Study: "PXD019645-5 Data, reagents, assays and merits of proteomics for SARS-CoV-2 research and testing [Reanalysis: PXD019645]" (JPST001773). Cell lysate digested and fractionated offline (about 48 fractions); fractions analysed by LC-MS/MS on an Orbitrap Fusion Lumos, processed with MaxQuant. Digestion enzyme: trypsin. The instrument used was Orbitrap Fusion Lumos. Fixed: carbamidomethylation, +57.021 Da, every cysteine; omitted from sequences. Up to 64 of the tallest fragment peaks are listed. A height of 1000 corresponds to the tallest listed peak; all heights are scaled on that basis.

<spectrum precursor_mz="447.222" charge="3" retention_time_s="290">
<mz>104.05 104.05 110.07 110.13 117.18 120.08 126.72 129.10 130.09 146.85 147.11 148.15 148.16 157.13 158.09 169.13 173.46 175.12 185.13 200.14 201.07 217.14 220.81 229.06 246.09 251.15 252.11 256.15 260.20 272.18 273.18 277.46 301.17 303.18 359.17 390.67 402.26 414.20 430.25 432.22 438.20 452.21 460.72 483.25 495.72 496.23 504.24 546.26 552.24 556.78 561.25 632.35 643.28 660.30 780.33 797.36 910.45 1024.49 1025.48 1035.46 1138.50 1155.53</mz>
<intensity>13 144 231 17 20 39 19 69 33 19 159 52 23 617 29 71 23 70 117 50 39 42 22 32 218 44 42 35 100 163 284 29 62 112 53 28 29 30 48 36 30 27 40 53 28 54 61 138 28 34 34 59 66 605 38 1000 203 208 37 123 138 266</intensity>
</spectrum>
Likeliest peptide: ALMNLHNNEAGR [99%]
Mods: none; Molecular formula: C54H90N20O18S; Calculated monoisotopic mass: 1338.6463 Da; Explained intensity: 68%; Bond coverage: 9 of 11; Precursor neutral mass: 1338.644 Da
Explained peaks:
imm. M	104.05
imm. H	110.07
a2	157.13
y1-NH3	158.09
y1	175.12
b2	185.13
int. MN	246.09
int. LH	251.15
int. HN	252.11
y3	303.18
int. LMN	359.17
y7-NH3^2	390.67
y4	432.22
y9-NH3^2	504.24
y5	546.26
y6-NH3	643.28
y6	660.30
y7-NH3	780.33
y7	797.36
y8	910.45
y9	1024.49
y10-NH3	1138.50
y10	1155.53